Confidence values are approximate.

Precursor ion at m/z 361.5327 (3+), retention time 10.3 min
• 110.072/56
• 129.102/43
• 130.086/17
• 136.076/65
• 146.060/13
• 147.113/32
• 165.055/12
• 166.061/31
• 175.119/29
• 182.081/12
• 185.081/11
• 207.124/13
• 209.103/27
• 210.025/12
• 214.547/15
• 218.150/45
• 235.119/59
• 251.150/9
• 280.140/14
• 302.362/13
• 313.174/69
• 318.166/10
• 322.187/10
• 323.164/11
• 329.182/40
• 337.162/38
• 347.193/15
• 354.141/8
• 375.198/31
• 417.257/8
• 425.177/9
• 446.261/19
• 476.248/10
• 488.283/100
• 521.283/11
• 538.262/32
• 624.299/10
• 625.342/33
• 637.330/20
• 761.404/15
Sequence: LAHTDVVEAK - 99%
Monoisotopic mass: 1081.5768 Da
Error: -0.5 ppm
Matched intensity: 36%
Cleavages seen: 6 of 9
Observed mass: 1081.576 Da
Cleavage: one end was not made by the enzyme
What each peak is: 110.07 (imm(H)), 218.15 (y2), 129.10 (y1-H2O), 329.18 (y3-H2O), 147.11 (y1), 538.26 (b5), 637.33 (b6), 446.26 (y4), 130.09 (y1-NH3), 761.40 (y7), 347.19 (y3), 476.25 (y9-H2O^2), 322.19 (b3), 425.18 (int. AHTD), 354.14 (int. HTD)

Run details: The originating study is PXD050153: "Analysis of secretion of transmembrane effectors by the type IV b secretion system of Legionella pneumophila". The sample originates from Legionella pneumophila. The protease used was trypsin. Acquired on Q Exactive with HCD.